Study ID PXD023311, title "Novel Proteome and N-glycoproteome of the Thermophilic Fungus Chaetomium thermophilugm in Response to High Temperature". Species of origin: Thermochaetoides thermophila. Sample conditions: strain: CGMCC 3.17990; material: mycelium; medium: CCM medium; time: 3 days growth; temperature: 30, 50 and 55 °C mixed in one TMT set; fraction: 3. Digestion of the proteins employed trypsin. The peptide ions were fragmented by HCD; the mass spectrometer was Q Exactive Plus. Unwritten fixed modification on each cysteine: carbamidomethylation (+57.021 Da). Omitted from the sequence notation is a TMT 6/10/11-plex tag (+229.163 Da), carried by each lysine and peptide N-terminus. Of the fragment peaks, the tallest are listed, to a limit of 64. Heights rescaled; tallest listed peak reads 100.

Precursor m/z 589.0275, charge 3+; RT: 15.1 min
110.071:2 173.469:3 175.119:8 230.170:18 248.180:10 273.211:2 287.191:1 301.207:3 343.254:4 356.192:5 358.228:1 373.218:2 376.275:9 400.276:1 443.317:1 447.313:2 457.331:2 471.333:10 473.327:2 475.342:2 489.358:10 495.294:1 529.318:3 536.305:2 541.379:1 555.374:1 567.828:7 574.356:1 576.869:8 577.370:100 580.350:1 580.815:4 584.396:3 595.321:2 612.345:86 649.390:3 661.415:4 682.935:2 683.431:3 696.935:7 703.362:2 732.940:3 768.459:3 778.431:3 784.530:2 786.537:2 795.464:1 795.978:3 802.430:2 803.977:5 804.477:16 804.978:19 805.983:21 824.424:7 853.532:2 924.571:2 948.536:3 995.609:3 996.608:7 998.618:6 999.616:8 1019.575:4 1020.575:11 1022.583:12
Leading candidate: AGIIKPDPAAPTR
ID confidence: very strong, 99%
Modifications: only the fixed ones
Molecular formula: C74[13C]8H139N19[15N]2O21
Calculated mass: 1764.0663 Da
Precursor mass error: -3.2 ppm
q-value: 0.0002
Protein's organism: Chaetomium thermophilum
Neutral mass: 1764.061 Da
Peak assignments: 175.119 = y1 | 373.218 = y3 | 612.345 = y6 | 824.424 = y8 | 732.940 = y12 2+ | 301.207 = b1 | 358.228 = b2 | 584.396 = b4 | 471.333 = b5 2+ | 577.370 = b7 2+ | 661.415 = b9 2+ | 696.935 = b10 2+ | 795.978 = b12 2+ | 356.192 = y3-NH3 | 595.321 = y6-NH3 | 273.211 = a1 | 443.317 = a3 | 683.431 = IKPD internal | 230.170 = cleaved tag